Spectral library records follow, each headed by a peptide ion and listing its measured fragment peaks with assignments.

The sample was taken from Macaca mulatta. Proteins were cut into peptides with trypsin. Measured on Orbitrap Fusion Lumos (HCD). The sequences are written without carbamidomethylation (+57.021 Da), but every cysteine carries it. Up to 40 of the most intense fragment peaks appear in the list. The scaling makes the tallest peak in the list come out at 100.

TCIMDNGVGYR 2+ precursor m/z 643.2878
(119.082 25)
(129.102 37)
(130.065 12)
(133.043 12) imm C(cam)
(136.076 16) imm Y
(175.119 22) y1
(178.200 12)
(178.219 65)
(246.127 16)
(262.086 45) b2
(284.163 17)
(298.097 14)
(376.841 15)
(440.724 13)
(442.740 30)
(455.821 13)
(470.678 20)
(470.829 25)
(473.831 14)
(482.120 13)
(498.675 100)
(502.703 44)
(505.431 12)
(520.698 27)
(526.668 20)
(543.795 41)
(546.688 13)
(547.703 14)
(549.808 59)
(570.660 56)
(597.648 21)
(599.622 15)
(625.783 40)
(629.344 24)
(656.333 21)
(665.339 30) y6
(780.366 25) y7
(911.406 64) y8
(939.507 36)
(1024.486 65) y9
Confidence: 99%

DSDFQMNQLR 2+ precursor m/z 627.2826
(120.080 31) imm F
(127.086 12)
(129.102 10)
(136.075 18)
(155.081 10)
(159.091 11)
(175.071 14) a2
(175.119 21) y1
(178.221 11)
(185.055 18) b2-H2O
(203.066 12) b2
(235.108 17)
(240.098 9)
(258.108 11)
(276.134 10) internal FQ
(288.203 16) y2
(300.082 40) b3-H2O
(318.093 50) b3
(416.263 10) y3
(437.166 9)
(530.305 44) y4
(588.309 9)
(617.798 26)
(618.291 10)
(661.345 100) y5
(702.331 8)
(718.348 10)
(719.349 12)
(751.373 11)
(752.377 13)
(772.377 23) y6-NH3
(789.404 83) y6
(881.410 8)
(882.415 22)
(911.404 11)
(912.406 23)
(936.472 33) y7
(995.499 11)
(1051.496 21) y8
(1098.481 14)
Confidence: 99%

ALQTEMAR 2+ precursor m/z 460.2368
(101.071 25) imm Q
(101.900 3)
(102.054 4) imm E
(107.589 3)
(112.213 3)
(122.554 3)
(124.501 3)
(129.102 7)
(130.085 3)
(131.118 4)
(136.075 4)
(140.483 3)
(149.182 4)
(157.133 90) a2
(170.425 4)
(175.119 14) y1
(178.206 31)
(178.225 17)
(185.129 27) b2
(208.211 5)
(242.152 6) internal LQ
(246.157 19) y2
(298.358 4)
(313.190 9) b3
(342.128 8)
(350.166 10)
(350.660 5)
(359.172 48) y6-H2O++
(377.197 22) y3
(478.740 5)
(506.240 26) y4
(589.278 5) y5-H2O
(607.288 93) y5
(623.301 5)
(700.309 9)
(717.336 24) y6-H2O
(718.326 36) y6-NH3
(723.962 4)
(735.347 100) y6
Confidence: 99%